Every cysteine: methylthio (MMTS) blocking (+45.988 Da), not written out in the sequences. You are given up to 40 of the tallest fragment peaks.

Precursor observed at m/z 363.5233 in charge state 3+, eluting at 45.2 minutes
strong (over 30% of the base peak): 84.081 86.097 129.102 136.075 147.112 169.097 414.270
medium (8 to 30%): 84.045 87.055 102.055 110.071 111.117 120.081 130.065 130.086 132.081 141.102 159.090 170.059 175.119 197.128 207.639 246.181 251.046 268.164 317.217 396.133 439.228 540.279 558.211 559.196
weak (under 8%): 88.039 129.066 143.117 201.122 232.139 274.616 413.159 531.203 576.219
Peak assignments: y1 = 147.112, y2 = 246.181, y3 = 317.217, y4 = 414.270, y4^2+ = 207.639, b3 = 413.159, b4 = 576.219, y1-18 = 129.102, y1-17 = 130.086, b3-17 = 396.133, b4-18 = 558.211, b4-17 = 559.196, int. VPA = 268.164, imm(Q-17) = 84.045, imm(K-17) = 84.081, imm(H) = 110.071, imm(Y) = 136.075
Likeliest peptide: QHM(ox)YVPAVK
Assignment confidence: 0.99
PTMs: oxidation on M3; Chemical formula: C49H77N13O13S; Monoisotopic mass: 1087.5485 Da; Error: -0.3 ppm; Share of listed intensity explained: 51%; Cleavages seen: 6 of 8; Taxon: Saccharomyces cerevisiae; Precursor neutral mass: 1087.548 Da; Residues the ladder does not order: Q1-M3

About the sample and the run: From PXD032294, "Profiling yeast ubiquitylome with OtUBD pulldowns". The sample was obtained from Saccharomyces cerevisiae. Recorded for this sample: material: whole cell lysate, affinity pulldown eluate; medium: YPD; time: mid-exponential phase. Proteins were cut into peptides with trypsin. Which instrument? Q Exactive.